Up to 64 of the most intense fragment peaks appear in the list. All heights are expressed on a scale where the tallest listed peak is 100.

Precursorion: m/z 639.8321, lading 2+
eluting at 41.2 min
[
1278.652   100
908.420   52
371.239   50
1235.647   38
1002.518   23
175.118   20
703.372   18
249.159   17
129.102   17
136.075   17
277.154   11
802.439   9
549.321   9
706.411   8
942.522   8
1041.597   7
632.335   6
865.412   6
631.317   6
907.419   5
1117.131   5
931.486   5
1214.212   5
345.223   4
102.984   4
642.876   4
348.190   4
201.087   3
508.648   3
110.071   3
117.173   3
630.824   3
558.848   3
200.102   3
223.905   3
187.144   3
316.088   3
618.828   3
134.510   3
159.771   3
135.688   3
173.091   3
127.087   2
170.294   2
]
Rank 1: YLAEVATGEK[Acetyl]R 90%
Modifications: acetylation on K10
Calculated mass: 1277.6616 Da
Share of listed intensity explained: 28%
Cleavages seen: 7 of 10
Source protein: 14-3-3 protein gamma (Ywhag, P61982)
Residues: 133-143
Organism: Mus musculus
Observed mass: 1277.650 Da
Residues whose order the peaks leave open: Y1-L2, T7-E9
Peak labels: 1002.518 (y_9), 175.118 (y_1), 703.372 (y_6), 249.159 (a_2), 136.075 (Y immonium), 277.154 (b_2), 802.439 (y_7), 632.335 (y_5), 631.317 (p-17(2+)), 931.486 (y_8), 345.223 (y_2), 348.190 (b_3)

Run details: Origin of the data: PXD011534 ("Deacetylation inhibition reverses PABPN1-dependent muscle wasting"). Sample organism: Mus musculus. The study asks how reduced PABPN1 levels cause muscle wasting by comparing proteome and acetylome of mouse muscles expressing shRNA against PABPN1 with control muscles. Acetylated peptides were enriched with anti-acetyl-lysine beads and analysed alongside total proteomes. Recorded for this sample: genotype: PABPN1 knockdown (shRNA); extract: acetyl-lysine peptide enrichment. Proteolytic enzyme: trypsin. Run on Q Exactive.